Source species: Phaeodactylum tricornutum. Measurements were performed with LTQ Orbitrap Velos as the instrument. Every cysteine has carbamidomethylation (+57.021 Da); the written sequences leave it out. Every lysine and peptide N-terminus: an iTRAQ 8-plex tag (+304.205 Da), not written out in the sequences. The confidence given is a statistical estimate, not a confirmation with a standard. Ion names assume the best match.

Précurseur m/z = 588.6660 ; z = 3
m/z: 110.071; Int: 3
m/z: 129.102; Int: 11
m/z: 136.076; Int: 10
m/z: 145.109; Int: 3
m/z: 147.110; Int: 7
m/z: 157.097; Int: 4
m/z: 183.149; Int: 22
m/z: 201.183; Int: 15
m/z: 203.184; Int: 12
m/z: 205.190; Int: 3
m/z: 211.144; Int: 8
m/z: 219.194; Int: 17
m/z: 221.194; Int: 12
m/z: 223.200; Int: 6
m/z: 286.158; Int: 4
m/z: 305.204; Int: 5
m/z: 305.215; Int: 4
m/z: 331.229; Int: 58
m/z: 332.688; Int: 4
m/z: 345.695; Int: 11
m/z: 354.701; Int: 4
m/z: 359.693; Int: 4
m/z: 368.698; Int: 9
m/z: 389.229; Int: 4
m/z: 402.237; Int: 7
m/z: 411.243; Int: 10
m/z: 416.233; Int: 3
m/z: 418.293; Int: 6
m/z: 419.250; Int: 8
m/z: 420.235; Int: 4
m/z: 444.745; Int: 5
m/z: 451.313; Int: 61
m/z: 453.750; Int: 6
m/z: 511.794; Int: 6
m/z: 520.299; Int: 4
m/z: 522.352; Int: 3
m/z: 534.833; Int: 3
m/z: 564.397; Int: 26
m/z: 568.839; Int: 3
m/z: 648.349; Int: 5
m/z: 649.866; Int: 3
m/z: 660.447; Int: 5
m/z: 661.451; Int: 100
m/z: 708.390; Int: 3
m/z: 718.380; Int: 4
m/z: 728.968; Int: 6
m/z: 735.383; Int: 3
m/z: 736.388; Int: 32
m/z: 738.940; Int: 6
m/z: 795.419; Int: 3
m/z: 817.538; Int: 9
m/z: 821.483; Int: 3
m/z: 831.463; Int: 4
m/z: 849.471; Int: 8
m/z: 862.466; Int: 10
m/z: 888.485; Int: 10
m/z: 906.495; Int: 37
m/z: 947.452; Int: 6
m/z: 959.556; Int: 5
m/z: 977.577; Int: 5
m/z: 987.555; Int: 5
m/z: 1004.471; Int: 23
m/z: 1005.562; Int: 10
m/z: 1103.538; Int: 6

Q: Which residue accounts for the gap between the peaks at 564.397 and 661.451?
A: The gap equals 97.054 and corresponds to proline (P), which has a residue mass of 97.053.

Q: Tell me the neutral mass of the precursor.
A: 1762.976 Da, where the mass equals 3 times (m/z − 1.00728).

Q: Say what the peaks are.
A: 451.313 -> y1 | 564.397 -> y2 | 661.451 -> y3 | 331.229 -> y3²⁺ | 817.538 -> y5 | 419.250 -> b1 | 520.299 -> b2 | 947.452 -> b5 | 1004.471 -> b6 | 1103.538 -> b7 | 736.388 -> b4-H3PO4 | 849.471 -> b5-H3PO4 | 906.495 -> b6-H3PO4 | 1005.562 -> b7-H3PO4 | 129.102 -> internal GV-CO | 157.097 -> internal GV | 183.149 -> internal PL-CO | 211.144 -> internal PL | 305.215 -> cleaved tag

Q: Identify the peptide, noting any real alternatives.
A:
  NTS[+79.9663]FIGVPLK 95%